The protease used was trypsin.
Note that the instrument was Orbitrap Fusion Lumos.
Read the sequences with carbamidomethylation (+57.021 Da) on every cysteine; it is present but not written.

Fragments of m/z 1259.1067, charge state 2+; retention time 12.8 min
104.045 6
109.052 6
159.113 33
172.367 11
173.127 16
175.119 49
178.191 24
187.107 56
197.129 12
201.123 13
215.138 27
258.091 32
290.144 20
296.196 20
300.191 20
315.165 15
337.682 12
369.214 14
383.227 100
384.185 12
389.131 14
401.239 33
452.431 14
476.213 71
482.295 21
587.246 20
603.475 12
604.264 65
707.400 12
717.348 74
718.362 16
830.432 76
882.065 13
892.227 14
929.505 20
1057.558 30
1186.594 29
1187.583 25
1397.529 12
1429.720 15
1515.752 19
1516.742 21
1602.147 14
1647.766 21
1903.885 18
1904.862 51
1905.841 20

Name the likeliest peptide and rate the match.
1. SVLTVNPCMSNQEQVLLQGEDR (99%)

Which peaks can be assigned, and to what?
159.113 [a2], 173.127 [TV-CO internal], 175.119 [y1], 187.107 [b2], 197.129 [LT-H2O internal], 201.123 [TV internal], 215.138 [LT internal], 258.091 [PC internal], 290.144 [y2], 300.191 [b3], 315.165 [TVN internal], 383.227 [b4-H2O], 389.131 [PCM internal], 401.239 [b4], 476.213 [y4], 482.295 [b5-H2O], 587.246 [y5-NH3], 604.264 [y5], 717.348 [y6], 830.432 [y7], 929.505 [y8], 1057.558 [y9], 1186.594 [y10], 1515.752 [y13], 1516.742 [y13 isotope], 1903.885 [y16]

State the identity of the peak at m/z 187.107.
m/z: 187.107 | Ion: b2 | Description: the first 2 residues (SV), charge 1+

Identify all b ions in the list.
b2, b3 and b4.

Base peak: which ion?
The peak at m/z 383.227 belongs to b4-H2O, i.e. the first 4 residues (SVLT), charge 1+ after loss of water.

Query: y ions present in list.
y1, y2, y4, y5, y6, y7, y8, y9, y10, y13 and y16.